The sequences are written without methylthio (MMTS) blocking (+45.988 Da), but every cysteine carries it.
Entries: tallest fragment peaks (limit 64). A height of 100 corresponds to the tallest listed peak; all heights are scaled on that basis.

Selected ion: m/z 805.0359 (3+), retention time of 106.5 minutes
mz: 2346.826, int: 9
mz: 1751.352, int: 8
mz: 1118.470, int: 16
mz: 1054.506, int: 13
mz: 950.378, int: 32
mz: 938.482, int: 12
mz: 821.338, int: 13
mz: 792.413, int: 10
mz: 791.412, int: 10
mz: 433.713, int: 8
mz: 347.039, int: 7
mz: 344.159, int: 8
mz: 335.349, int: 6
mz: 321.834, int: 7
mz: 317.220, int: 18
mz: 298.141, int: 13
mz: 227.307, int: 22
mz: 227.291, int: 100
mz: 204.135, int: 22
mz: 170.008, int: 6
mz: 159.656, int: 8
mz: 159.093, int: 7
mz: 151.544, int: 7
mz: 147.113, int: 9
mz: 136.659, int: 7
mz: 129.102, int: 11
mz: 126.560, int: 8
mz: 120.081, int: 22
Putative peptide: KCDWEIEPAELDFSNAAMIGK
Match probability: 90%
Not ruled out: -
Mods: only the fixed ones; Monoisotopic mass: 2412.0800 Da; Share of listed intensity explained: 46%; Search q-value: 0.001; Protein match: Serine/threonine-protein kinase VIK (VIK, Q9XI87); Position in protein: 150-170; Organism: Arabidopsis thaliana; Order taken from the database: K1-I6, P8-A9, E10-D12, S14-M18
What each peak is: F immonium (120.08); y1-H2O (129.10); y1 (147.11); W immonium (159.09); y2 (204.14); int. EPA (298.14); y3 (317.22); int. SNAA (344.16); y8 (791.41); b6 (821.34); y9 (938.48); b7 (950.38); b9 (1118.47)

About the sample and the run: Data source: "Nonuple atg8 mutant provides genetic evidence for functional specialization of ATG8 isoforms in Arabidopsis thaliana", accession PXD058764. This one is from Arabidopsis thaliana. Sample conditions: strain: Col-0; material: seedlings, 7-day-old; extract: streptavidin pull-down of biotinylated proteins, on-bead trypsin digest. The proteins had been digested by trypsin. MS2 spectra: HCD, acquired on Orbitrap Exploris 480.